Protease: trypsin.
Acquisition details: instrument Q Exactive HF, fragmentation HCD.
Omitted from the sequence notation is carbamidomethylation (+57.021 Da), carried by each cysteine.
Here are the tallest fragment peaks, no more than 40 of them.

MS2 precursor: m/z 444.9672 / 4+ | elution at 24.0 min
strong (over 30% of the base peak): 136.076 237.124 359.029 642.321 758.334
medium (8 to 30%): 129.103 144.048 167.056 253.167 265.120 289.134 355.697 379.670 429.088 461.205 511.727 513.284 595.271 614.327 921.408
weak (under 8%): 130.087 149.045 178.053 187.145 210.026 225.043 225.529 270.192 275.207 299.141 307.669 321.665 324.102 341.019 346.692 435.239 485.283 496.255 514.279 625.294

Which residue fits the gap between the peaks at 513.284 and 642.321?
A difference of 129.037 is observed; it matches glutamate (E), residue mass 129.043.

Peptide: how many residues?
13 residues.

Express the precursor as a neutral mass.
1775.840 Da, where the mass equals 4 times (m/z − 1.00728).

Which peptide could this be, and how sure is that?
LRENELTYYCCKK [0.99]

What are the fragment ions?
275.207 → y2 +KK
435.239 → y3 +C
595.271 → y4 +C
758.334 → y5 +Y
379.670 → y5++
921.408 → y6 +Y
461.205 → y6++
511.727 → y7++ +T
270.192 → b2 +LR
513.284 → b4 +EN
642.321 → b5 +E
321.665 → b5++
129.103 → y1-H2O
130.087 → y1-NH3
253.167 → b2-NH3
496.255 → b4-NH3
625.294 → b5-NH3
485.283 → a4
614.327 → a5
237.124 → internal TY-CO
265.120 → internal TY
289.134 → internal CK
324.102 → internal YC
136.076 → immonium Y

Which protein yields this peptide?
CD59 glycoprotein (CD59, P13987), residues 79 to 91.